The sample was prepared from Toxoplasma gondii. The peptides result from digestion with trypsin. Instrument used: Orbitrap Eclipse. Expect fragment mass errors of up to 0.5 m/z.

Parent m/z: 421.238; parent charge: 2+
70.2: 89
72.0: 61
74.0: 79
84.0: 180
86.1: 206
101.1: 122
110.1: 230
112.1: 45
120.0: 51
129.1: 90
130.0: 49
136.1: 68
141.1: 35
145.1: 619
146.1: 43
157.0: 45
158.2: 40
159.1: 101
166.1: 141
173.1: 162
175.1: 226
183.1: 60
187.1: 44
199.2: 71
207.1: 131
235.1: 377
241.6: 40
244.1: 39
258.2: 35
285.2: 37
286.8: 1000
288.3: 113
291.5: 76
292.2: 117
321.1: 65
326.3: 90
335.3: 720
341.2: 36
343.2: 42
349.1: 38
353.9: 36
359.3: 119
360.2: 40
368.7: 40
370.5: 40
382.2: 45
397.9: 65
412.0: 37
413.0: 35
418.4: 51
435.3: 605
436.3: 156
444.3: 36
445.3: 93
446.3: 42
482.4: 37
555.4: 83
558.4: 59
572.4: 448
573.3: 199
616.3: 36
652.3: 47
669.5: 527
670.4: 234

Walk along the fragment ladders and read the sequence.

A precursor at m/z 421.238 with charge 2+ means a neutral mass of 840.461 Da.

The y ions, taken from the C-terminus, build up from water plus a proton (19.018):
y1 175.1: +156.1 = R
y2 288.3: +113.2 = L/I
y3 435.3: +147.0 = F
y4 572.4: +137.1 = H
y5 669.5: +97.1 = P
Gap between the last y ion and the whole peptide (MH+): 172.0 = a mass that would fit A + T, or D + G

Combined: <gap 172.0>PHFLR. These steps give only the mass of each gap. L = Leu or Ile.

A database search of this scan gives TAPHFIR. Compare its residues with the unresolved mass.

- TA: calculated 172.085, observed 172.0
Whole peptide: calculated 840.461 Da, measured 840.461.

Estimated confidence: 0.99
Peak assignments:
* 70.2 = P immonium
* 74.0 = a1
* 86.1 = L/I immonium
* 110.1 = H immonium
* 120.0 = F immonium
* 145.1 = a2
* 173.1 = b2
* 175.1 = y1
* 286.8 = y4^2
* 288.3 = y2
* 335.3 = y5^2
* 418.4 = y3-NH3
* 435.3 = y3
* 436.3 = y3 13C
* 555.4 = y4-NH3
* 572.4 = y4
* 573.3 = y4 13C
* 669.5 = y5
* 670.4 = y5 13C